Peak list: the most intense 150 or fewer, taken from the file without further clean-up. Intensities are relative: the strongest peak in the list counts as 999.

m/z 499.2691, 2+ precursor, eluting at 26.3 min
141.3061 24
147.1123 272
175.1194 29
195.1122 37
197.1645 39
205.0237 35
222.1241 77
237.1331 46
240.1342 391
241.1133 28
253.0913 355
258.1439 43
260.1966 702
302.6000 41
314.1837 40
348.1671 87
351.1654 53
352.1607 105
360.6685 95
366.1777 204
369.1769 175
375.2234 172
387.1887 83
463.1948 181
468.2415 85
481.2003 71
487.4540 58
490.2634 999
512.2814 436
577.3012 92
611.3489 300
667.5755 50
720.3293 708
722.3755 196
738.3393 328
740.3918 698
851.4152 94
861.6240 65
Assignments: y1 at 147.1123 | int VH at 237.1331 | b2-H2O at 240.1342 | int HD at 253.0913 | b2 at 258.1439 | y2 at 260.1966 | int EVH-H2O at 348.1671 | int VHD at 352.1607 | b6-H2O(2+) at 360.6685 | int EVH at 366.1777 | b3-H2O at 369.1769 | y3 at 375.2234 | b3 at 387.1887 | b4-H2O at 468.2415 | int EVHD at 481.2003 | precursor-H2O(2+) at 490.2634 | y4 at 512.2814 | y5 at 611.3489 | b6-H2O at 720.3293 | y6-H2O at 722.3755 | b6 at 738.3393 | y6 at 740.3918 | b7 at 851.4152
Sequences that fit:
* EKEVHDLK, probability 0.99
PTMs: none
Formula: C43H72N12O15
Mass error: -0.4 ppm
Share of listed intensity explained: 89%
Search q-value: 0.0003
Stretches of unproven order: E1-K2

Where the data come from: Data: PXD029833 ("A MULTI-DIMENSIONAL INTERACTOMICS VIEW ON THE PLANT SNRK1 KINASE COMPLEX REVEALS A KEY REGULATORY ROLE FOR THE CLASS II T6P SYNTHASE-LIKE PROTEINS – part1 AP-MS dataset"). The sample was obtained from Arabidopsis thaliana. Proteolysis was carried out with trypsin.